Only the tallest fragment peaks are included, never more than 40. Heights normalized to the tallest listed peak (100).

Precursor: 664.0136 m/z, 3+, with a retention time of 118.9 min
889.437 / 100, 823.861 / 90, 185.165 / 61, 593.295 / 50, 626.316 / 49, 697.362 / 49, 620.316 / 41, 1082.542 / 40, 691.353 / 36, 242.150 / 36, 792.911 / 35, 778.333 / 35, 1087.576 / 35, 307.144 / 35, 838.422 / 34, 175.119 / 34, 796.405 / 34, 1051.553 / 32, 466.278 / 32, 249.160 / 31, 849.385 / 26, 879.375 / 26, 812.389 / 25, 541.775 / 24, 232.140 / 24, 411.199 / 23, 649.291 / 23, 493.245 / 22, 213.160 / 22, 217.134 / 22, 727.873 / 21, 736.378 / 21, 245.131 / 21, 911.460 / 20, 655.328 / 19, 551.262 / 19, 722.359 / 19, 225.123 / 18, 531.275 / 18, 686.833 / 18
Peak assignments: 307.144 = y(2) | 727.873 = y(12)^2 | 796.405 = y(13)^2 | 889.437 = y(15)^2 | 593.295 = y(15)^3 | 626.316 = y(16)^3 | 213.160 = b(2) | 792.911 = b(14)^2 | 185.165 = a(2)
Top hit: IVGEHNRPPDLELNVC(+57.02)K, very likely
Molecular formula: C85H140N26O27S
Monoisotopic mass: 1989.0102 Da
Precursor mass error: +4.4 ppm
Intensity explained: 31%
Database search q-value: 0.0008
Neutral mass: 1989.019 Da
Specificity: one end was not made by the enzyme
Residues whose order the peaks leave open: G3-E4, N6-N14, C16-K17

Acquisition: Digestion enzyme: trypsin. MS/MS on Q Exactive, fragmentation by HCD.